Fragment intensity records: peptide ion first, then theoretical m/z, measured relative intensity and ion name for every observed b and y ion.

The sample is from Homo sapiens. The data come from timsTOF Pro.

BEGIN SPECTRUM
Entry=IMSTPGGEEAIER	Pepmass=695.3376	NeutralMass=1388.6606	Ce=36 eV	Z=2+
ProductMz;Relative;Annotation
245.132;271;b2
332.164;475;b3
488.283;226;y4
617.325;593;y5
746.368;407;y6
803.389;254;y7
860.411;356;y8
957.464;1000;y9
1058.511;237;y10
1145.543;260;y11
END SPECTRUM

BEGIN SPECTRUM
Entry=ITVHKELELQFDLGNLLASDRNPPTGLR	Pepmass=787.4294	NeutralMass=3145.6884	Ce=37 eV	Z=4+
ProductMz;Relative;Annotation
596.340;897;b10++
640.378;772;y6
648.855;574;y12++
705.397;757;y13++
727.388;529;b12++
783.930;706;b13++
790.929;522;y15++
847.471;1000;y16++
904.984;346;y17++
950.531;235;b8
978.518;632;y18++
1042.548;632;y19++
END SPECTRUM

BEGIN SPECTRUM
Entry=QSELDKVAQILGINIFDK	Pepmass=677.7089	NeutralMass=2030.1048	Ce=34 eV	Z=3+
ProductMz;Relative;Annotation
409.208;619;y3
436.230;667;b8++
460.266;770;y8++
522.292;1000;y4
636.335;365;y5
749.419;793;y6
800.415;611;b7
806.441;460;y7
871.452;667;b8
919.525;437;y8
1032.609;222;y9
1112.595;206;b10
1282.700;71;b12
1622.911;71;b15
END SPECTRUM